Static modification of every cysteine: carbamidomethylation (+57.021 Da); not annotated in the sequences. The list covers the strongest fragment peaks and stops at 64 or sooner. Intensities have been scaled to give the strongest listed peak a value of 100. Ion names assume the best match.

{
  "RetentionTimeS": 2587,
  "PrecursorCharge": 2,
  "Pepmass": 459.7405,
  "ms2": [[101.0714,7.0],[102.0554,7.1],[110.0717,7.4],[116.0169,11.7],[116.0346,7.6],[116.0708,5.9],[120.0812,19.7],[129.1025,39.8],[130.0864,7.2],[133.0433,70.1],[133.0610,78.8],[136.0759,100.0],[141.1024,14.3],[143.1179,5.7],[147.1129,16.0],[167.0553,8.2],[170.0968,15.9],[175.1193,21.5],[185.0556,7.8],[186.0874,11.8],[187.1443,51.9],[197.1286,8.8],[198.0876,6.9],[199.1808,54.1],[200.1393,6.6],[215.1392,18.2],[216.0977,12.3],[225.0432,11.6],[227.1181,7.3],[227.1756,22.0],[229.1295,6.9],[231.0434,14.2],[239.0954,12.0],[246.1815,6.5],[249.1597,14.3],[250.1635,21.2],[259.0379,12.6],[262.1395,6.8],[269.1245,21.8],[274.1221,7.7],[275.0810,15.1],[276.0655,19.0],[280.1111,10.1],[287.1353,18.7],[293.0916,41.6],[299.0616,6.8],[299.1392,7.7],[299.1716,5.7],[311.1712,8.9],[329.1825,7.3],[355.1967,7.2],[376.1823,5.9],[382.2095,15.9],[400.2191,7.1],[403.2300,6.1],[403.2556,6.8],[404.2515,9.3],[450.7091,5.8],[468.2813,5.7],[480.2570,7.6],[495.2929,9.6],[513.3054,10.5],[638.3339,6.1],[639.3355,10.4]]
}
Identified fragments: y1 +N (133.0610) | y2 +C (293.0916) | b2 +LI (227.1756) | b5 +ANT (513.3054) | y1-NH3 (116.0346) | y2-H2O (275.0810) | y2-NH3 (276.0655) | b5-H2O (495.2929) | a2 (199.1808) | internal-ANT-H2O (269.1245) | internal-ANT (287.1353) | internal-IAN (299.1716) | internal-NTL-H2O (311.1712) | internal-NTL (329.1825) | internal-IANT (400.2191) | Imm-C(cam) (133.0433)
Likeliest peptide: LIANTLCN - fairly high, 95%
Mass error: +2.6 ppm | Matched intensity: 38% | Bonds covered: 4 of 7 | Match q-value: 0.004 | Protein match: Factor VII-activating protease (HABP2, A0A5F5PJC3) | Residues: 430-437

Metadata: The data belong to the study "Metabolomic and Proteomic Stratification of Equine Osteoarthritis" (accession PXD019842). Sample species: Equus caballus. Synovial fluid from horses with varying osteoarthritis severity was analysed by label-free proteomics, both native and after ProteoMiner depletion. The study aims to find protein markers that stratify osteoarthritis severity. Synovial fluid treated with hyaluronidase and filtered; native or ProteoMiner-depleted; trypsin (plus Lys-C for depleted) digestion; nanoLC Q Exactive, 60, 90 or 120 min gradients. Digestion of the proteins employed trypsin. Spectrometer: Q Exactive.